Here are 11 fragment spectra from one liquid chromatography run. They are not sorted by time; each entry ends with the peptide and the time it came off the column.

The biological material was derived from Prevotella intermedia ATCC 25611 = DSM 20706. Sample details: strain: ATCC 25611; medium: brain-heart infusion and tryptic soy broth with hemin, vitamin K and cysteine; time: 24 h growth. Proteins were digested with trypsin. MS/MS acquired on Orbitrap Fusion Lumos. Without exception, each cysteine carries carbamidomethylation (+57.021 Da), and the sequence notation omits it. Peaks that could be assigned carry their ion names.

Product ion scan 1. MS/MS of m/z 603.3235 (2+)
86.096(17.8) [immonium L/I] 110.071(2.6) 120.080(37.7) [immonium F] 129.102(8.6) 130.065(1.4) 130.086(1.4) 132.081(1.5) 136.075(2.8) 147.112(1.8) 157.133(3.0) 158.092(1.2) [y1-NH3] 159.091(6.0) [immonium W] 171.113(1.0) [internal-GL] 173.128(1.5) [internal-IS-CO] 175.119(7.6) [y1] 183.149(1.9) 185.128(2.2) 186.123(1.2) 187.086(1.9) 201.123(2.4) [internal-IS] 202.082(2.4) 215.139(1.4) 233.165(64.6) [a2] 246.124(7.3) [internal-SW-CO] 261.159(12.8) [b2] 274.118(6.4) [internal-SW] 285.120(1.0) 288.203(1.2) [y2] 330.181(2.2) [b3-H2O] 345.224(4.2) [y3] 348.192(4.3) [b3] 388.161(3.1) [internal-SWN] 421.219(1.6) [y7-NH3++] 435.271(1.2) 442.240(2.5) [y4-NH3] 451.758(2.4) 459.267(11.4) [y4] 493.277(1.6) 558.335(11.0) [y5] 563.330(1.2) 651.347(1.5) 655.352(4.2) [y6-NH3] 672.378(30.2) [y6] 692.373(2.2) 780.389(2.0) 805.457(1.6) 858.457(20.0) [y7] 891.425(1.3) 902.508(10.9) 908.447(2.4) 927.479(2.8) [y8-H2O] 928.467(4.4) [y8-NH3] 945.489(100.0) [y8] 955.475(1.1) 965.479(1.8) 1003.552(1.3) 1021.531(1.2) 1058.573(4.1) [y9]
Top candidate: FISWNVNGLR
Probability: 99%
Further peaks fit a co-eluting peptide: NSTPLEQFLR [z=2] - 202.082 [b2], 435.271 [y3], 563.330 [y4], 692.373 [y5], 805.457 [y6], 902.508 [y7], 1003.552 [y8]
RT: 42.5 min

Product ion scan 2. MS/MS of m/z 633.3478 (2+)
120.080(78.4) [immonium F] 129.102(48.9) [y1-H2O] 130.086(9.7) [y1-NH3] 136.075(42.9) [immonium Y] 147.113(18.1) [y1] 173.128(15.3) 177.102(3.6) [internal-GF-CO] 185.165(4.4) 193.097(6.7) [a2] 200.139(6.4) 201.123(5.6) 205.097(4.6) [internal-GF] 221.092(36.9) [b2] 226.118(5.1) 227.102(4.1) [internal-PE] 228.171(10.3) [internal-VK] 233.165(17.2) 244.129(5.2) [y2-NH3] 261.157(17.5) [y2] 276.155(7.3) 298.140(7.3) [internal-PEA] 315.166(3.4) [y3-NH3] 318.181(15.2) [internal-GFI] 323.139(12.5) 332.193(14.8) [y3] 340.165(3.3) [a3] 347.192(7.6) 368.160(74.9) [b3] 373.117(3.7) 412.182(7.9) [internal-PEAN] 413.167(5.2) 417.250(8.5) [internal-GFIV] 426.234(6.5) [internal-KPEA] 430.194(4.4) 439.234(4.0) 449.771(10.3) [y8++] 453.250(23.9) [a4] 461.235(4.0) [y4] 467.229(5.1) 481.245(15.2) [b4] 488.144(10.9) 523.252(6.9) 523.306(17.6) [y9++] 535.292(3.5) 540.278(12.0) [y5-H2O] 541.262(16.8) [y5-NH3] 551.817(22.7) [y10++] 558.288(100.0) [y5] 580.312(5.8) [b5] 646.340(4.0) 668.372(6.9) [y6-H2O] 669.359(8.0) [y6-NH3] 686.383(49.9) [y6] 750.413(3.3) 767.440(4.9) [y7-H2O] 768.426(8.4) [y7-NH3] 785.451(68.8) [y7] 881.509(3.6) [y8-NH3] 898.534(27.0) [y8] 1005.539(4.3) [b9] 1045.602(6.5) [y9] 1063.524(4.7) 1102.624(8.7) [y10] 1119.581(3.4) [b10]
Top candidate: YGFIVKPEANK
Probability: 99%
RT: 28.2 min

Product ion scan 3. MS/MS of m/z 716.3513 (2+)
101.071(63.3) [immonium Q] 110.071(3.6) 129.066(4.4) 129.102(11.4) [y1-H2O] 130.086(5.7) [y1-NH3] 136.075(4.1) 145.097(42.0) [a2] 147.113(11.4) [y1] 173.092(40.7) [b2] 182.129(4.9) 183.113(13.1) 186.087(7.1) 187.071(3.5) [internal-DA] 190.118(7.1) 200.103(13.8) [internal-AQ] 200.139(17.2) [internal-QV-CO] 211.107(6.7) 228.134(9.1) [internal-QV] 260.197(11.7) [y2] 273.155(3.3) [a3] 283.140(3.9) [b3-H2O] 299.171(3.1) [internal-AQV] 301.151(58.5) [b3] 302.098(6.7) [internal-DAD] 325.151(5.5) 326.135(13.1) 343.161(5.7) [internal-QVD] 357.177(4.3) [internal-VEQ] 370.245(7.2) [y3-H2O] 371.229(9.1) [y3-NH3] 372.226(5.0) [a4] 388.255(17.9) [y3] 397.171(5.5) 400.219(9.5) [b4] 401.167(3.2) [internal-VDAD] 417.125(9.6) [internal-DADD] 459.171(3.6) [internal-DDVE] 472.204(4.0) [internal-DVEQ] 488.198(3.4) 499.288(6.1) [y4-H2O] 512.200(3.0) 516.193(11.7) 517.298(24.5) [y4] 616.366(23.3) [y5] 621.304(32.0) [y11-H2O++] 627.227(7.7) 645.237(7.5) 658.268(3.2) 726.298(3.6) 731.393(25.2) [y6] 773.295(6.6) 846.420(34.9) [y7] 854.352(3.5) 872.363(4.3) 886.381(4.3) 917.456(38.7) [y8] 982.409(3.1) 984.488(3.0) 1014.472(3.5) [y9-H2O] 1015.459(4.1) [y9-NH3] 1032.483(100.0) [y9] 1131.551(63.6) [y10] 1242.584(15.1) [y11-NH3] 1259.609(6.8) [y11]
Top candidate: TAQVDADDVEQLK
Probability: 99%
RT: 31.3 min

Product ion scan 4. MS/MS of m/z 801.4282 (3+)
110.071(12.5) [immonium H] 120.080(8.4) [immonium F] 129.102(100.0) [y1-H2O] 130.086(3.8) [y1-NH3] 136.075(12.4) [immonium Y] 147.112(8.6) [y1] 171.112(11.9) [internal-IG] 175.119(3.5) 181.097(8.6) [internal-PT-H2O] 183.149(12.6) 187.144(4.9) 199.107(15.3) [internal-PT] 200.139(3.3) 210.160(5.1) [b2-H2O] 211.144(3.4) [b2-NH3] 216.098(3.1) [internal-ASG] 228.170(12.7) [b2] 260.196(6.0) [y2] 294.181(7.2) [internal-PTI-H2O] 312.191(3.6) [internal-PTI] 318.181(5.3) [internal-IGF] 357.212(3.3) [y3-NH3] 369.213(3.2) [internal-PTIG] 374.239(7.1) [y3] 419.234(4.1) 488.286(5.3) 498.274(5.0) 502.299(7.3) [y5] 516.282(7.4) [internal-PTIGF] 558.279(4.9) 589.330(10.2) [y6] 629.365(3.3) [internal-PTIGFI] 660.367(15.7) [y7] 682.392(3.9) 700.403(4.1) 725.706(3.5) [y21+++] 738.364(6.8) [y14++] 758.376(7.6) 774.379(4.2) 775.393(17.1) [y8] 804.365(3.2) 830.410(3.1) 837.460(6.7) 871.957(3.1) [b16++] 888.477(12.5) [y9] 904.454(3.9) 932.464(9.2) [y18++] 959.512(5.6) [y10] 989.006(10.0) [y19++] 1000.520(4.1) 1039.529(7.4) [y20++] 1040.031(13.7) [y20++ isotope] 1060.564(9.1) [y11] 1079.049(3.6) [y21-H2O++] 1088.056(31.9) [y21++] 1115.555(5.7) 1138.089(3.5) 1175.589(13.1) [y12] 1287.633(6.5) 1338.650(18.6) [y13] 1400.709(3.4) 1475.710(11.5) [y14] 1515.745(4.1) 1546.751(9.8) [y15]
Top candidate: KVPTIGFIAHYDTALDASGANIK
Probability: 99%
RT: 41.2 min

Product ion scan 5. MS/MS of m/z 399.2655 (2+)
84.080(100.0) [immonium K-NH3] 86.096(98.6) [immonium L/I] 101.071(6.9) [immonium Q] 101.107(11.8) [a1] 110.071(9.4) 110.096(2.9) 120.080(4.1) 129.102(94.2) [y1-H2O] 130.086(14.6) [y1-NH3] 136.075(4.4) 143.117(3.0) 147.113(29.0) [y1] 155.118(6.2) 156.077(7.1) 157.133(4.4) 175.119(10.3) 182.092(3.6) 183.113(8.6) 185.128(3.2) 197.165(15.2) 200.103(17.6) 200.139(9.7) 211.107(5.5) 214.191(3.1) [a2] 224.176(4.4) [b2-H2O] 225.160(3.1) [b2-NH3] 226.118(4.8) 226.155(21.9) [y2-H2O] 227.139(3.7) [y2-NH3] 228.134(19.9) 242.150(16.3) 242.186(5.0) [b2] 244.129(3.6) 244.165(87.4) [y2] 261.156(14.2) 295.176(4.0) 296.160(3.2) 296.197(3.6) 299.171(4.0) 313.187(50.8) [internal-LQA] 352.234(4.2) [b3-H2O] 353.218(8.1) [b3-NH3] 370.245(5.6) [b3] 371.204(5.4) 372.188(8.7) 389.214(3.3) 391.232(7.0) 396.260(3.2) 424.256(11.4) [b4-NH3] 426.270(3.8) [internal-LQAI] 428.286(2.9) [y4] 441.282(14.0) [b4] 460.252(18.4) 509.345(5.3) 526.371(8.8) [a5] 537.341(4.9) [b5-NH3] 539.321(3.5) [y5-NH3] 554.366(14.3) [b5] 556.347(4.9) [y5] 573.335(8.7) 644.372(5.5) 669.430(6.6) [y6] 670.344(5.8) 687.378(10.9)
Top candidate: KLQAIPK
Probability: 99%
RT: 21.6 min

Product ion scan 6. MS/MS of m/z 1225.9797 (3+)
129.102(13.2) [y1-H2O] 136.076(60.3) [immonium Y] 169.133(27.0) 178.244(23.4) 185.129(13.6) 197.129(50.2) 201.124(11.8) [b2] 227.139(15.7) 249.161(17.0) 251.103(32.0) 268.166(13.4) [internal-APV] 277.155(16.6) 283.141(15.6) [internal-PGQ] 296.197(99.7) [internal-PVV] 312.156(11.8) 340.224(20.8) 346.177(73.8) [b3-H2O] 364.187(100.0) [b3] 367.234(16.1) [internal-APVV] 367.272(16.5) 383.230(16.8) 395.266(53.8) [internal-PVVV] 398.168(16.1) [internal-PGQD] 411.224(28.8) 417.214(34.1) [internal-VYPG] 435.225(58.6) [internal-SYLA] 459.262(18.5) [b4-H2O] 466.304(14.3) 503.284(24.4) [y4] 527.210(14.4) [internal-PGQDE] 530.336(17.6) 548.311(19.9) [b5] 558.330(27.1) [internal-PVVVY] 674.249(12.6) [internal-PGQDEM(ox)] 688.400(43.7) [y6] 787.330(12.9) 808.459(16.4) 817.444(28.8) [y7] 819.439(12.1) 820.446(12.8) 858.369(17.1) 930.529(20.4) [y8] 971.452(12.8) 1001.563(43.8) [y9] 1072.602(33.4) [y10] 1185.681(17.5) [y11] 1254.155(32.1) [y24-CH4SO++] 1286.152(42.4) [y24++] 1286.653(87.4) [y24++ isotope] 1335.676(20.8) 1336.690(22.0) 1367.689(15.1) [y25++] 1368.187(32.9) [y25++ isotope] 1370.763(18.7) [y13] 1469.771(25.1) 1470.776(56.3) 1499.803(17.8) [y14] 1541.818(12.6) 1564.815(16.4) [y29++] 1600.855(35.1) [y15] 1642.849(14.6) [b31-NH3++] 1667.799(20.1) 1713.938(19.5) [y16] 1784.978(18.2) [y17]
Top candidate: ISYLAPVVVYPGQDEM(ox)LALTENALAALEGKQEVK
Probability: 98%
RT: 58.3 min

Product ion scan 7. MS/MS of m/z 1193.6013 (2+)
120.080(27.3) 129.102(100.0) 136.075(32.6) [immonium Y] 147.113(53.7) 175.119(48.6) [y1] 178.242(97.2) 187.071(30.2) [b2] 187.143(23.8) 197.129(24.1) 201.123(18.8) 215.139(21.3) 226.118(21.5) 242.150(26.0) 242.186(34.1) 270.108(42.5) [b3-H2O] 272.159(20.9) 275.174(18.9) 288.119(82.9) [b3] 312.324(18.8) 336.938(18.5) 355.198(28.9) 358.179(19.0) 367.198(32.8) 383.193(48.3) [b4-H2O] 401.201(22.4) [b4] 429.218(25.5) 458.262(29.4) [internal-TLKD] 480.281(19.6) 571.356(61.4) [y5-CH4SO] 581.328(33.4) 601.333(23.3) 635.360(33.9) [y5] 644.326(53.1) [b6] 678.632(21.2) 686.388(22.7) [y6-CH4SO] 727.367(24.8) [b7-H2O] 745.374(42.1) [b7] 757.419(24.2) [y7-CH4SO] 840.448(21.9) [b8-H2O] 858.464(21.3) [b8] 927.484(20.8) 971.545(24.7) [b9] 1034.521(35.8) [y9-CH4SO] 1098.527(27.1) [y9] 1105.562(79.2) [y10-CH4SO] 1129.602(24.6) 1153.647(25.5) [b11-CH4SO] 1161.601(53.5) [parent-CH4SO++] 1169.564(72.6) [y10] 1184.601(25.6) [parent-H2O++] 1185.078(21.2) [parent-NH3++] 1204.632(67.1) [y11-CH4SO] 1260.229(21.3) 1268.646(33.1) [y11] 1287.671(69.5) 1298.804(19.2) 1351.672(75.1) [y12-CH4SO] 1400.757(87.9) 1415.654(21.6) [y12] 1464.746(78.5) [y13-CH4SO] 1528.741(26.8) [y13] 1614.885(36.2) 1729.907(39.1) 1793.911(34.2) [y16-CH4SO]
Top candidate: GETLKDTILM(ox)VANYADTIVM(ox)R
Probability: 99%
RT: 56.9 min

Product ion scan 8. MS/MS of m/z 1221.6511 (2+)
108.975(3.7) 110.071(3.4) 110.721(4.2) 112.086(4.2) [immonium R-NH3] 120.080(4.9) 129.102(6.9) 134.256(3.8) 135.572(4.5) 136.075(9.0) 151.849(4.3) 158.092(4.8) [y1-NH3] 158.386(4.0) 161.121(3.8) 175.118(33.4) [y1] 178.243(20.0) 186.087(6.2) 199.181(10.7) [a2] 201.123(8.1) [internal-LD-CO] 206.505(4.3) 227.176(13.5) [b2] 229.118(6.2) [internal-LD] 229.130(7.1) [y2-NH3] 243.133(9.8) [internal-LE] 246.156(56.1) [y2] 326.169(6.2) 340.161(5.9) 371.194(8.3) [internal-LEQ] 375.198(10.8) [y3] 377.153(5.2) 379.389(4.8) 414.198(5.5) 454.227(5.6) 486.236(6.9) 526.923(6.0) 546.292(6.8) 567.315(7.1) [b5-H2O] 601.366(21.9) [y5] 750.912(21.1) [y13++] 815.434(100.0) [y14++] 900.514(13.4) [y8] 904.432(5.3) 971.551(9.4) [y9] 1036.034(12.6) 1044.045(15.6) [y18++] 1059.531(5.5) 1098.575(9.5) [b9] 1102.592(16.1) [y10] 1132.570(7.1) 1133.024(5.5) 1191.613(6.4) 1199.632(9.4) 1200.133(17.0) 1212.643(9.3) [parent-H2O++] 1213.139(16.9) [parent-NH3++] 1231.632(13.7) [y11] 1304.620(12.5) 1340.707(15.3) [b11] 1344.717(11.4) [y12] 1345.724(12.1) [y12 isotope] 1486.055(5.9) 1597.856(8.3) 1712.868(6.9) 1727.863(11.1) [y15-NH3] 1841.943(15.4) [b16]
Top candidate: LLEQTLDERLEMAGIEIIEAR
Probability: 99%
RT: 55.0 min

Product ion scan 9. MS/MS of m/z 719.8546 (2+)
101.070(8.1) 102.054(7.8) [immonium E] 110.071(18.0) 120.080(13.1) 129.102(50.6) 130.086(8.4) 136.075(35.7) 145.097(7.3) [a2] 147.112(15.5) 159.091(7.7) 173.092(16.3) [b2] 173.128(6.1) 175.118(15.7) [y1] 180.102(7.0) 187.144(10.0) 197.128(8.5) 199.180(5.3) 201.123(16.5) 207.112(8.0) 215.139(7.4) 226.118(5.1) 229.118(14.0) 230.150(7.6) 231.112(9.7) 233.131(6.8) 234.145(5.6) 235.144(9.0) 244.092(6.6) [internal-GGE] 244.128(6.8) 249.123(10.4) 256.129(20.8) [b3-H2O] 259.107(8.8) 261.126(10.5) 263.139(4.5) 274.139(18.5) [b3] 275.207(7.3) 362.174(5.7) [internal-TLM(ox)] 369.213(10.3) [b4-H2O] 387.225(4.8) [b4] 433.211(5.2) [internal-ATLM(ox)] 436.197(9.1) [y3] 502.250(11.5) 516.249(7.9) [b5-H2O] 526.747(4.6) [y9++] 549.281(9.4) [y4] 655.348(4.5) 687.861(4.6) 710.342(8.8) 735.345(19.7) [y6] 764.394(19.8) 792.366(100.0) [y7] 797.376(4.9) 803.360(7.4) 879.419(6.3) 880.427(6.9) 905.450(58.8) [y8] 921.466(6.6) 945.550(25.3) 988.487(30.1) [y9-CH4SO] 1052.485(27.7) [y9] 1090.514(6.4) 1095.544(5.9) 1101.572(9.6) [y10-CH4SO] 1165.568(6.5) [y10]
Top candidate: TATLM(ox)IGGEICTR
Probability: 99%
RT: 35.5 min

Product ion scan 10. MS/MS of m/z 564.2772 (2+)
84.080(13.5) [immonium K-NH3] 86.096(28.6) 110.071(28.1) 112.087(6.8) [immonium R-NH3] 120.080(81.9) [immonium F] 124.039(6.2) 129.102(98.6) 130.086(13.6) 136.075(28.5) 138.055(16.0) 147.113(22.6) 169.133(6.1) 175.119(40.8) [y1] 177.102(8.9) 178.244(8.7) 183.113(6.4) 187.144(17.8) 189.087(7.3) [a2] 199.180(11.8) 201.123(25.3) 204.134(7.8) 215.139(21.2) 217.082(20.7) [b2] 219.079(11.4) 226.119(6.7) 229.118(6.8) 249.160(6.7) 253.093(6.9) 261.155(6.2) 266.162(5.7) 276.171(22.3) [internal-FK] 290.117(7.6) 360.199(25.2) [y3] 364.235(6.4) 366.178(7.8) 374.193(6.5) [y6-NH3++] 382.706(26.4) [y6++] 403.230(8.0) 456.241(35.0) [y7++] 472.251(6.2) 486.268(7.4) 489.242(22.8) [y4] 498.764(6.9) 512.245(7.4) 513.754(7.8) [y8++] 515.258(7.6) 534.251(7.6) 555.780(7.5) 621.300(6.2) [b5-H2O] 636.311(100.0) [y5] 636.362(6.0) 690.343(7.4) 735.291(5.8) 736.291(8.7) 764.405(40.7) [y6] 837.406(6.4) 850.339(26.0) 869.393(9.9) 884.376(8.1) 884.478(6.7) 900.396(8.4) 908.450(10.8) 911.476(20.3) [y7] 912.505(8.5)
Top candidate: TDFKFEGQR
Probability: 99%
Further peaks fit a co-eluting peptide: AM(ox)AFGVTNDGK [z=2] - 147.113 [y1], 204.134 [y2], 219.079 [b2], 290.117 [b3], 534.251 [y5], 690.343 [y7], 837.406 [y8], 908.450 [y9]
RT: 25.0 min

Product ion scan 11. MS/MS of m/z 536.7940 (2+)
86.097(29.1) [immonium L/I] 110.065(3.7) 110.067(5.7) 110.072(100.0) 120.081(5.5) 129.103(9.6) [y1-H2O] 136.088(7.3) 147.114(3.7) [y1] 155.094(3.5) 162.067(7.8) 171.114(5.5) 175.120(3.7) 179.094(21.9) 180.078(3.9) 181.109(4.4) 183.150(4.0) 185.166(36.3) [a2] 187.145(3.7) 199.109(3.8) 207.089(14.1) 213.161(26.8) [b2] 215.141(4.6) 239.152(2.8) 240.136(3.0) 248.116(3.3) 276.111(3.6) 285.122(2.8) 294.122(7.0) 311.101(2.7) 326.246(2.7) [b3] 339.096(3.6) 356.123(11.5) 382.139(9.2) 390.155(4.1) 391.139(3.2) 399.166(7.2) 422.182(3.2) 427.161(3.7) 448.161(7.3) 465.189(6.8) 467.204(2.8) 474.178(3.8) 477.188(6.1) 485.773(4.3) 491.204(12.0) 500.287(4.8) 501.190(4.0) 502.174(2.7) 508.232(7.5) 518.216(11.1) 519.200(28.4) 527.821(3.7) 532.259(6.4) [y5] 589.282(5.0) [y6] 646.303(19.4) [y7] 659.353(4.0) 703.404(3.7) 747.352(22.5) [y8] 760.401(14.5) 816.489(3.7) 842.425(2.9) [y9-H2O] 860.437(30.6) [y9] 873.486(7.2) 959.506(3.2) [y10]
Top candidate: IVLTGGPCAGK
Probability: 99%
RT: 27.5 min